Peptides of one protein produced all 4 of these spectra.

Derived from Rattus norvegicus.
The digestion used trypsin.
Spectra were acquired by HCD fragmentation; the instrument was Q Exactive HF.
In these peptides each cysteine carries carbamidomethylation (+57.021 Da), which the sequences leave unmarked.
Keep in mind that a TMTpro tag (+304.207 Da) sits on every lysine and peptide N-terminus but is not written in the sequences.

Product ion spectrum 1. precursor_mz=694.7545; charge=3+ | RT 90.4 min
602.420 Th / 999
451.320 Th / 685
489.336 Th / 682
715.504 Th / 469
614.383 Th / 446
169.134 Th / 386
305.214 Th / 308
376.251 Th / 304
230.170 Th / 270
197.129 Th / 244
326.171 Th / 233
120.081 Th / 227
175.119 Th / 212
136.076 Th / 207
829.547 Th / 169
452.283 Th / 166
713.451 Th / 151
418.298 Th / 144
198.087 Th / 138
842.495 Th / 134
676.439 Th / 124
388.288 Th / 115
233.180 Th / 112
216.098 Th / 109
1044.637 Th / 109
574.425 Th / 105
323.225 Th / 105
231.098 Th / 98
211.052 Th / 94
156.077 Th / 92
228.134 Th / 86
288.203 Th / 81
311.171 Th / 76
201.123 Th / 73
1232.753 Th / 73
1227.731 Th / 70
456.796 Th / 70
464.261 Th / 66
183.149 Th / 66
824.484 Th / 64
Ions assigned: y1 451.320, y2 614.383, y3 713.451, y4 842.495, b1 376.251, b2 489.336, b3 602.420, b4 715.504, b5 829.547, b7 1044.637, y4-H2O 824.484, a3 574.425, int. PV-CO 169.134, int. PV 197.129, int. NT-H2O 198.087, int. NT 216.098, int. IN 228.134, int. NPV 311.171, int. PVE 326.171, imm(Y) 136.076, whole tag 305.214
Peptide: ALIINTNPVEVYK, probability 0.99

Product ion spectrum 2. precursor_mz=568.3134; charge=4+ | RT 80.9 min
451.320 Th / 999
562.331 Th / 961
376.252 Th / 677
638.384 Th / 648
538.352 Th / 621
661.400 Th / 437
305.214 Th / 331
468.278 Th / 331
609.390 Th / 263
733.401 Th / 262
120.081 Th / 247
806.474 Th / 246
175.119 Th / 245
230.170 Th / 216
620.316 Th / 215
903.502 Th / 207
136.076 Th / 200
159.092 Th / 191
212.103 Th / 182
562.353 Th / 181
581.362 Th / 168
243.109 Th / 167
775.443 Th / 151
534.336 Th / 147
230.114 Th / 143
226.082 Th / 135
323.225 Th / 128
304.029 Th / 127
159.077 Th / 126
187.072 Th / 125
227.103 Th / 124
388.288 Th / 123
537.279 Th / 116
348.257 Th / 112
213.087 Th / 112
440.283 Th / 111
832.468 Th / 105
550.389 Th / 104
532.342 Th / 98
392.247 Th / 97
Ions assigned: y1 451.320, y2 538.352, y3 609.390, b1 376.252, b2 562.331, b3 661.400, b4 775.443, b5 903.502, a1 348.257, a2 534.336, int. TG 159.077, int. GE 187.072, int. TQ-H2O 212.103, int. TQ 230.114, int. NQ 243.109, imm(W) 159.092, whole tag 305.214
Peptide: AWVNQLETQTGEASK, probability 0.99

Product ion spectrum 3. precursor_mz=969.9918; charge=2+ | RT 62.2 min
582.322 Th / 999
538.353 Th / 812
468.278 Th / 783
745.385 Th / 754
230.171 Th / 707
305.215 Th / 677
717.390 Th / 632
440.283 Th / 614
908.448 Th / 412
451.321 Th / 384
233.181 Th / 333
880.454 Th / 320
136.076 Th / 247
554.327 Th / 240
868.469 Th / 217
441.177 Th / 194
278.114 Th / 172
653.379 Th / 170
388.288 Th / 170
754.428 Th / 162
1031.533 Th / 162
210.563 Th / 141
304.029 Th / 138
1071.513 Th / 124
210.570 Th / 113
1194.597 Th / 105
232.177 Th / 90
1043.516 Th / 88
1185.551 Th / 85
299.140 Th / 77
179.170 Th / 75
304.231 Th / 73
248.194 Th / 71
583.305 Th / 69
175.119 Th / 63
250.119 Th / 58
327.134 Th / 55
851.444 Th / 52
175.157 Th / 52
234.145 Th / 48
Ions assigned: y1 451.321, y2 538.353, y3 653.379, y4 754.428, y5 868.469, y6 1031.533, y7 1194.597, b1 468.278, b2 582.322, b3 745.385, b4 908.448, b5 1071.513, b6 1185.551, y5-NH3 851.444, a1 440.283, a2 554.327, a3 717.390, a4 880.454, a5 1043.516, int. NY-CO 250.119, int. NY 278.114, int. YY-CO 299.140, int. YY 327.134, int. NYY 441.177, imm(Y) 136.076, whole tag 305.215
Peptide: YNYYYNTDSK, probability 0.99

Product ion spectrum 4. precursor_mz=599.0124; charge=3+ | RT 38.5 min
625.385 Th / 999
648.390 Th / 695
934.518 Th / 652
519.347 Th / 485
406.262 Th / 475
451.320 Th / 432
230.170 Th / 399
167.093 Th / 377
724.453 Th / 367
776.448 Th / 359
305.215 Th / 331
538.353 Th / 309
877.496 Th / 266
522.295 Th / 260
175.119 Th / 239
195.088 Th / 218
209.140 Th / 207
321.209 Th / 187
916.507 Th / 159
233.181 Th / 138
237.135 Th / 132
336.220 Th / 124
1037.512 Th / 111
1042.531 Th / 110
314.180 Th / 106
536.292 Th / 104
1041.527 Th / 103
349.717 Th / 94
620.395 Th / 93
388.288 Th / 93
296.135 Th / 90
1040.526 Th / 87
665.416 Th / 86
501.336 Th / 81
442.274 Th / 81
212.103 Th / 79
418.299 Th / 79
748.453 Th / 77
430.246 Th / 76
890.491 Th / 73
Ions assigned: y1 451.320, y2 538.353, y3 625.385, y4 724.453, b1 406.262, b2 519.347, b3 648.390, b4 776.448, b5 877.496, b6 934.518, b7²⁺ 536.292, b2-H2O 501.336, b6-H2O 916.507, a3 620.395, a4 748.453, int. GH-CO 167.093, int. GH 195.088, int. HV-CO 209.140, int. HV 237.135, int. TGH 296.135, whole tag 305.215
Peptide: TLEQTGHVSSK, probability 0.99

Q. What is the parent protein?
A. IQ motif containing GTPase activating protein 2 (Iqgap2, A0A8I6AM38).